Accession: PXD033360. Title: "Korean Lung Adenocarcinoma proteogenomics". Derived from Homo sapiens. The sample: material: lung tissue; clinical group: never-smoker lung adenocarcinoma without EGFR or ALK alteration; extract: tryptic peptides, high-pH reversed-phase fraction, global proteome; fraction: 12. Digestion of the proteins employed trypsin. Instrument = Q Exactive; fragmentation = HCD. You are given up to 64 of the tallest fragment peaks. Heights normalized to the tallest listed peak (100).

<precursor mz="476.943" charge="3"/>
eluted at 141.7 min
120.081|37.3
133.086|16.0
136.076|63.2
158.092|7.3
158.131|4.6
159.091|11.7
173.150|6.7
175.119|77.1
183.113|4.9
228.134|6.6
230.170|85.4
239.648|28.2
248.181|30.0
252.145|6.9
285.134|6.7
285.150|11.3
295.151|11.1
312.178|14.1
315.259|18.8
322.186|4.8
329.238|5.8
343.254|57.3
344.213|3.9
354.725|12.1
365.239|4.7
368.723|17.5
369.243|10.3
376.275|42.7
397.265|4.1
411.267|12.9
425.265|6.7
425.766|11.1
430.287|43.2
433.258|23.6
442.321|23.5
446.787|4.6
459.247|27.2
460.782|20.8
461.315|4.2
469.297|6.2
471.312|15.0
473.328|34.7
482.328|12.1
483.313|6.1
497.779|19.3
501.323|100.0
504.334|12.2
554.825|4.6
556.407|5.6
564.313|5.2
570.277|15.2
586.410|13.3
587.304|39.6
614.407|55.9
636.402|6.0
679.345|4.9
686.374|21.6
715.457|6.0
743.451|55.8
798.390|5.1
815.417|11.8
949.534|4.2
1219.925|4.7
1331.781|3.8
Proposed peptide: [+229.1629]-LSALEVQFHR - very strong, 99%
Formula: C62[13C]4H106N17[15N]O17
Share of listed intensity explained: 60%
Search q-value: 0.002
From protein: Regulator of nonsense transcripts 3A (UPF3A, Q9H1J1)
Measured neutral mass: 1427.807 Da
Assignments:
120.08 → imm. F
158.09 → y1-17
175.12 → y1
228.13 → internal VQ
230.17 → intact tag
285.13 → internal FH
295.15 → y2-17
312.18 → y2
315.26 → a1
343.25 → b1
430.29 → b2
459.25 → y3
473.33 → a3
483.31 → b3-18
501.32 → b3
570.28 → y4-17
586.41 → a4
587.30 → y4
614.41 → b4
686.37 → y5
715.46 → a5
743.45 → b5
798.39 → y6-17
815.42 → y6